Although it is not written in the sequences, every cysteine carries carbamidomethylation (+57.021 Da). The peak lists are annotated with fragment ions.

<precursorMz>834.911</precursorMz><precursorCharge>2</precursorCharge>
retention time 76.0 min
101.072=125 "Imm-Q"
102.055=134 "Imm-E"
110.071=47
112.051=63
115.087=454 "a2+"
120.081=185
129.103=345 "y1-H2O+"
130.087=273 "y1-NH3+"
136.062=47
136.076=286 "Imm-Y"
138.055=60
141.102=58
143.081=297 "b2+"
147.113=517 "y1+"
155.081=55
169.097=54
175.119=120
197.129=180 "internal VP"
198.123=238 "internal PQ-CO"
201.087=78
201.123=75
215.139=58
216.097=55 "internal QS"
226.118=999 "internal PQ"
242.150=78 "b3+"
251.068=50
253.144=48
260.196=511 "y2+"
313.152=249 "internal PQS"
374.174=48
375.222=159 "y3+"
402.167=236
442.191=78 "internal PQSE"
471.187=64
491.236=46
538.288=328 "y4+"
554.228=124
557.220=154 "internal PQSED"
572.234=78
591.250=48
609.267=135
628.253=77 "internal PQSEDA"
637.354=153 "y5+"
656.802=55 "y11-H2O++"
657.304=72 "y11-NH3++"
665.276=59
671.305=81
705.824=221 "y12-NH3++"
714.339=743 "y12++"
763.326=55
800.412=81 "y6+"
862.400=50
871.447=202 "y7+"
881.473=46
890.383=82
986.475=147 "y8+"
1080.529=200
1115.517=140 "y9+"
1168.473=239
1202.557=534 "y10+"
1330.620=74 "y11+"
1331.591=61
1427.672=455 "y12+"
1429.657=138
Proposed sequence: AAVPQSEDAYVYDIK
Assignment confidence: 99%
Other possibilities: none
Modified residues: none
Theoretical neutral mass: 1667.8043 Da
Matched intensity: 75%
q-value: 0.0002
Protein's organism: Chlorella vulgaris
Order not shown by the fragments: none

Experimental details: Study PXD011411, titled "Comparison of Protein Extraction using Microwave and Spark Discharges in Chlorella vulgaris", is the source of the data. Biological source: Chlorella vulgaris. The study compares protein extraction from the green alga Chlorella vulgaris by classical microwave treatment and by a self-developed spark discharge (plasma), and looks at protein modifications to judge which method is gentler. Proteins were recovered from the supernatant and the pellet, processed either directly after treatment or after 2 h incubation on ice. Recorded for this sample: material: whole cells; treatment: spark discharge; extract: pellet; time: directly processed. Digestion enzyme: trypsin. Precursors were fragmented using HCD; instrument: Q Exactive.